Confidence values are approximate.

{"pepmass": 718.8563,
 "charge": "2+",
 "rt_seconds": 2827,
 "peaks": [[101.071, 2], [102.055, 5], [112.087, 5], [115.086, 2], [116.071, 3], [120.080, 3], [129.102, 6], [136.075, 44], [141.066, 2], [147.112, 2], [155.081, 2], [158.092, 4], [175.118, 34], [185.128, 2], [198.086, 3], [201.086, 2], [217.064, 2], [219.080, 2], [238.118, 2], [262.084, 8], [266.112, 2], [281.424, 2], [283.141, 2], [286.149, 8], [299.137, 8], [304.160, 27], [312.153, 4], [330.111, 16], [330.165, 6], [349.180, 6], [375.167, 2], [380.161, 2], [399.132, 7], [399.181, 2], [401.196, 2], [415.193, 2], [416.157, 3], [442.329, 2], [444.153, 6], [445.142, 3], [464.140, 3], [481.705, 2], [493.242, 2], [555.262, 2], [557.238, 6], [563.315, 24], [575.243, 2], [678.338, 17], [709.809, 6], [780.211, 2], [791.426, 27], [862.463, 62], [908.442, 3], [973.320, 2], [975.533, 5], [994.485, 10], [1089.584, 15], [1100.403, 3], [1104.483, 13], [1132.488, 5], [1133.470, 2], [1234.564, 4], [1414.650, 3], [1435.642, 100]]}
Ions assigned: {"y1 +R": 175.118, "y3 +SS": 349.180, "y5 +TI": 563.315, "y6 +D": 678.338, "y7 +I": 791.426, "y8 +A": 862.463, "y9 +L": 975.533, "y10 +N": 1089.584, "b2 +EA": 201.086, "b5 +M[+15.9949]NL": 575.243, "y1-NH3": 158.092, "b3-H2O": 330.111, "b4-H2O": 444.153, "b4-NH3": 445.142, "b5-H2O": 557.238, "a1": 102.055, "int(LA)": 185.128, "int(AM[+15.9949])": 219.080, "int(M[+15.9949]N)": 262.084, "int(IDT-H2O)": 312.153, "int(IDT)": 330.165, "int(M[+15.9949]NL)": 375.167, "Imm-R-NH3": 112.087}
Sequences that fit:
  EAM[+15.9949]NLAIDTISSR	high
PTMs: oxidation on M3; Theoretical neutral mass: 1435.6977 Da; Precursor error: +0.2 ppm; Share of listed intensity explained: 46%; Bonds covered: 9 of 12; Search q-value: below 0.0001; Stretches of unproven order: E1-A2, T9-I10

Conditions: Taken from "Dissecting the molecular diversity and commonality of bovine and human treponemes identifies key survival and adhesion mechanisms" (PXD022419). Recorded for this sample: material: cell pellet. Digestion enzyme: trypsin. Analysis was carried out on Q Exactive.